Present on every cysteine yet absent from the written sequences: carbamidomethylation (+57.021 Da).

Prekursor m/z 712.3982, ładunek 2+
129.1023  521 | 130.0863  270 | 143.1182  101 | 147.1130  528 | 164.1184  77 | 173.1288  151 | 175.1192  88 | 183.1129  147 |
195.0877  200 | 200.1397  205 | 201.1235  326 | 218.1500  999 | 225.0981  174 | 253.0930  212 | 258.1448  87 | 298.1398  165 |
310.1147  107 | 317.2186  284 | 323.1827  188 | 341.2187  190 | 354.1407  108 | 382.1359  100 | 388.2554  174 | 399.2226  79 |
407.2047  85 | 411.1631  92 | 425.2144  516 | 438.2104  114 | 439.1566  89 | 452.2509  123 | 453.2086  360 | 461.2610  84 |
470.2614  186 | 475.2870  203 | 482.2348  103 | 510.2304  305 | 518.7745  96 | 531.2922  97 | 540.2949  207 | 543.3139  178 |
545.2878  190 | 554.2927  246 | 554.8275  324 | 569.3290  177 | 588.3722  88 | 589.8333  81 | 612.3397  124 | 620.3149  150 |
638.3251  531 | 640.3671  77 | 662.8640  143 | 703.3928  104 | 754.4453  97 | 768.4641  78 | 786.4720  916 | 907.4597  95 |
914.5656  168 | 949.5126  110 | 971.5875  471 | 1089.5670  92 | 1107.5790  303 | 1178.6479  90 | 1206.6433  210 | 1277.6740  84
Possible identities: {"VTDHGKPTLSAVAK": "very strong"}
Modifications: none | Error: -0.9 ppm | Matched intensity: 87% | Measured neutral mass: 1422.782 Da | Order not fixed by the main ion series: P7-T8
Ion assignments: 129.1023 [y1-H2O], 130.0863 [y1-NH3], 147.1130 [y1], 173.1288 [a2], 183.1129 [b2-H2O], 195.0877 [internal-HG], 200.1397 [y2-H2O], 201.1235 [b2], 218.1500 [y2], 225.0981 [internal-DH-CO], 253.0930 [internal-DH], 258.1448 [internal-SAV], 298.1398 [b3-H2O], 310.1147 [internal-DHG], 317.2186 [y3], 323.1827 [internal-HGK], 354.1407 [internal-TDH], 388.2554 [y4], 399.2226 [internal-PTLS], 411.1631 [internal-TDHG], 425.2144 [a4], 438.2104 [internal-DHGK], 453.2086 [b4], 470.2614 [internal-PTLSA], 475.2870 [y5], 482.2348 [a5], 510.2304 [b5], 518.7745 [b10²⁺], 545.2878 [b11-H2O²⁺], 554.2927 [b11²⁺], 554.8275 [y11²⁺], 569.3290 [internal-PTLSAV], 588.3722 [y6], 612.3397 [y12²⁺], 620.3149 [b6-H2O], 638.3251 [b6], 662.8640 [y13²⁺], 703.3928 [precursor-H2O²⁺], 768.4641 [y8-H2O], 786.4720 [y8], 914.5656 [y9], 949.5126 [b9], 971.5875 [y10], 1089.5670 [b11-H2O], 1107.5790 [b11], 1178.6479 [a12], 1206.6433 [b12], 1277.6740 [b13]

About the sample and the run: Biological source: Homo sapiens. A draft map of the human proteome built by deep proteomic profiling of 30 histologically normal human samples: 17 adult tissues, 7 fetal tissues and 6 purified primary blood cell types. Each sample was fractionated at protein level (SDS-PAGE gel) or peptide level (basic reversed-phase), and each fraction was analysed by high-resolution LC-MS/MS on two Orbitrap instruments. Conditions of this sample: clinical group: histologically normal; time: fetal; material: brain; extract: basic reversed-phase peptide fractionation; method: basic reversed-phase fractionation, LTQ Orbitrap Elite; fraction: 01. Proteins were digested with trypsin. Fragmentation by HCD.